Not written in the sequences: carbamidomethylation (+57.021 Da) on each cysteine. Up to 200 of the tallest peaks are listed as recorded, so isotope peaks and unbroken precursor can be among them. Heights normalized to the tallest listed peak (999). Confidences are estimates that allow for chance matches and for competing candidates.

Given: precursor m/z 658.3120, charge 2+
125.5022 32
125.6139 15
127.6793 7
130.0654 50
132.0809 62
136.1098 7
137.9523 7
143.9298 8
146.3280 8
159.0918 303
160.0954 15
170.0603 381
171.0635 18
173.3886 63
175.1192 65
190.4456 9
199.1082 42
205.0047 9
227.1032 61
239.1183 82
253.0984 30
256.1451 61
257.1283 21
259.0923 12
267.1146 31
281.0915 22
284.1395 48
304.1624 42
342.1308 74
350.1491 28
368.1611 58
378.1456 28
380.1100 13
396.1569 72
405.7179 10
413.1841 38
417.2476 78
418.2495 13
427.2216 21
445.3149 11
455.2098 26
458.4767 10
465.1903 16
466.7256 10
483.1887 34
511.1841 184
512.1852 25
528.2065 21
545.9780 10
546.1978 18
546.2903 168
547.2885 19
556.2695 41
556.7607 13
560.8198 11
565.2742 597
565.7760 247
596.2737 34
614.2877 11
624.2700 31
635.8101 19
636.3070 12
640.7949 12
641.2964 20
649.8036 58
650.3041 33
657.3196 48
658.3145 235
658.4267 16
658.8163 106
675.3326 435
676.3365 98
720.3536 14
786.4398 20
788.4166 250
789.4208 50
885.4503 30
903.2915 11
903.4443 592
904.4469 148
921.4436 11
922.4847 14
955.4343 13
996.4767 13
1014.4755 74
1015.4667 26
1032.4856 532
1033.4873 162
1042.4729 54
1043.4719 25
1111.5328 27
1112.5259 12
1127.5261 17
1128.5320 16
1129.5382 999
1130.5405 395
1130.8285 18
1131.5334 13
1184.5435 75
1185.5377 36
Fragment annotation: y1 at 175.1192 | y2 at 304.1624 | y3 at 417.2476 | y4 at 546.2903 | y5 at 675.3326 | y6 at 788.4166 | y7 at 903.4443 | y8 at 1032.4856 | y9 at 1129.5382 | y9 2+ at 565.2742 | b2 at 284.1395 | b3 at 413.1841 | b4 at 528.2065 | b5 at 641.2964 | y8-H2O at 1014.4755 | y9-H2O at 1111.5328 | y9-H2O 2+ at 556.2695 | y9-NH3 2+ at 556.7607 | a2 at 256.1451 | prec-NH3 2+ at 649.8036 | prec 2+ at 658.3145 | internal-PE-CO at 199.1082 | internal-PE at 227.1032 | internal-EE at 259.0923 | internal-PED at 342.1308 | Imm-W at 159.0918 | Imm-W iso1 at 160.0954 | y3 iso1 at 418.2495 | y4 iso1 at 547.2885 | y9 2+ iso1 at 565.7760 | prec-NH3 2+ iso1 at 650.3041 | prec 2+ iso1 at 658.8163 | y5 iso1 at 676.3365 | y6 iso1 at 789.4208 | y7 iso1 at 904.4469 | y8 iso1 at 1033.4873 | y9 iso1 at 1130.5405
Leading candidate: WPEDIEELER
Confidence: firm, 99%
Also possible: none in contention
Elemental formula: C58H86N14O21
Calculated monoisotopic mass: 1314.6092 Da
Precursor mass error: +0.2 ppm
Explained intensity: 75%
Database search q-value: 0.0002
Source protein: Gamma-glutamylputrescine oxidoreductase (puuB2, A0A0D8FXG9)
Species: Ferrimicrobium acidiphilum
Measured neutral mass: 1314.609 Da
Order not fixed by the main ion series: none

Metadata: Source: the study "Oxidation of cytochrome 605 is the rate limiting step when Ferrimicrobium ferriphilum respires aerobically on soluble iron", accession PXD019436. The sample analysed here came from Ferrimicrobium acidiphilum DSM 19497. Proteins were proteolysed with trypsin. Setup: Orbitrap Fusion, HCD.